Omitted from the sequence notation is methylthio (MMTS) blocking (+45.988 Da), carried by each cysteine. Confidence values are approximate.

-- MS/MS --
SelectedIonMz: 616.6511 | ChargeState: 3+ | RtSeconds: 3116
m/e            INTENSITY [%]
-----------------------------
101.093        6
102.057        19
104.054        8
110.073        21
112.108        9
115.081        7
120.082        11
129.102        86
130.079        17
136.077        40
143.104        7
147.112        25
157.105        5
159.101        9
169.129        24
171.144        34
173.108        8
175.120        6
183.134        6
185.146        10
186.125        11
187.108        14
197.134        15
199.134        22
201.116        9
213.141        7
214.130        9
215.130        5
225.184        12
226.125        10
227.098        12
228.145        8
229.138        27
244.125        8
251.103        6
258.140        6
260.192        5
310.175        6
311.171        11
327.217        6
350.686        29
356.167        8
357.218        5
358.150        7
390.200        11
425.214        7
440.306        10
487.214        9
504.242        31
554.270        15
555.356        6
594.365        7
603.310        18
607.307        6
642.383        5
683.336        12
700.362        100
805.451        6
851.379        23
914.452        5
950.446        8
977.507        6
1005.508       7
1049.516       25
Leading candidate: VVKIDSYEDVPVNNEK (99%)
Modifications: none | Formula: C81H130N20O29 | Calculated monoisotopic mass: 1846.9313 Da | Share of listed intensity explained: 48% | Bonds covered: 10 of 15 | Neutral mass: 1846.931 Da | Residues the ladder does not order: V1-D5, N14-E15
Peak labels: 700.362 y6; 129.102 y1-H2O; 136.077 imm. Y; 504.242 y4; 350.686 y6++; 1049.516 b9; 147.112 y1; 102.057 imm. E; 603.310 y5; 683.336 y6-NH3; 311.171 int(PVN); 390.200 y3; 487.214 y4-NH3; 425.214 int(PVNN); 555.356 b5; 805.451 b7; 642.383 b6; 914.452 y8

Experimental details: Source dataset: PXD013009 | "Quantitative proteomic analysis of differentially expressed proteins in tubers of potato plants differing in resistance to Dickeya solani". Sample species: Solanum tuberosum. The protein sample was treated with trypsin for digestion. MS used: Q Exactive.